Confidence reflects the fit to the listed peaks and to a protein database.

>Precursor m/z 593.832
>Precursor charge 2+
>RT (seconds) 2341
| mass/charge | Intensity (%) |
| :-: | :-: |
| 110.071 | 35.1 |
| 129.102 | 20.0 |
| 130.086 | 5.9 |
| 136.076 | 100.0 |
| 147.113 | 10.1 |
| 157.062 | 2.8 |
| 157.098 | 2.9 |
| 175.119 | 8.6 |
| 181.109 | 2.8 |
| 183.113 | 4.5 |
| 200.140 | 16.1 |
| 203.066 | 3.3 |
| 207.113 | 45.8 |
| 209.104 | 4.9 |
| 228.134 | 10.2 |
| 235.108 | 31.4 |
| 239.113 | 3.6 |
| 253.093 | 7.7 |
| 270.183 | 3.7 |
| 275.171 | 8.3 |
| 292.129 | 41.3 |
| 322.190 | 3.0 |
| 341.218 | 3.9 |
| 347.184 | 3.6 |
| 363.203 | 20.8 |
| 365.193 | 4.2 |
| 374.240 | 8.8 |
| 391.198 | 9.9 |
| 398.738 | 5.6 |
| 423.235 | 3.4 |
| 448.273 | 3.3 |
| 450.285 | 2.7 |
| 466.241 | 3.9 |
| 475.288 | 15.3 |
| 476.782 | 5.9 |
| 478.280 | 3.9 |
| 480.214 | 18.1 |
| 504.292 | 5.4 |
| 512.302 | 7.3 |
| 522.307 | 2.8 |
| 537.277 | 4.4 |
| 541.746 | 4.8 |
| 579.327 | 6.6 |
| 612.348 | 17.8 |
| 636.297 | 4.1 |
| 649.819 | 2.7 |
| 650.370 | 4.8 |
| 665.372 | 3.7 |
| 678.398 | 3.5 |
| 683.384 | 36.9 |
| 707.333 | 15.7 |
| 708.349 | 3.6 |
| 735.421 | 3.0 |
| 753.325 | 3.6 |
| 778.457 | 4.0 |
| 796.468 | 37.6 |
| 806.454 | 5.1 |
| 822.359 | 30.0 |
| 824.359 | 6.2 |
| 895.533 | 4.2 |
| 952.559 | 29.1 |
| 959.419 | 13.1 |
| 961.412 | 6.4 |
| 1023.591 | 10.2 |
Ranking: {"YAGVIAHTVGAK": "99%"}
Modifications: none | Calculated monoisotopic mass: 1185.6506 Da | Explained intensity: 74% | Bonds covered: 10 of 11 | Measured neutral mass: 1185.649 Da | Order not fixed by the main ion series: G10-A11
Peak annotations: 110.071 -> imm(H), 129.102 -> y1-H2O, 130.086 -> y1-NH3, 136.076 -> imm(Y), 147.113 -> y1, 157.098 -> GV internal, 181.109 -> AH-CO internal, 200.140 -> y2-H2O, 207.113 -> a2, 209.104 -> AH internal, 235.108 -> b2, 239.113 -> HT internal, 270.183 -> GVI internal, 275.171 -> y3, 292.129 -> b3, 322.190 -> IAH internal, 341.218 -> AGVI internal, 363.203 -> a4, 374.240 -> y4, 391.198 -> b4, 398.738 -> y8^2+, 423.235 -> IAHT internal, 448.273 -> y9^2+, 475.288 -> y5, 476.782 -> y10^2+, 512.302 -> y11^2+, 612.348 -> y6, 665.372 -> y7-H2O, 683.384 -> y7, 778.457 -> y8-H2O, 796.468 -> y8, 895.533 -> y9, 952.559 -> y10, 1023.591 -> y11
Probable second peptide in the scan: NLHDAMC[Carbamidomethyl]VAR [z=2] - 175.119 -> y1, 228.134 -> b2, 365.193 -> b3, 636.297 -> y5, 707.333 -> y6, 822.359 -> y7, 959.419 -> y8

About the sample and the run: Sample details: organism: Blastocrithidia nonstop; strain: p57; material: cells; extract: tryptic peptides (FASP). Protease for the digest: trypsin. Which instrument and fragmentation? LTQ Orbitrap Elite and HCD.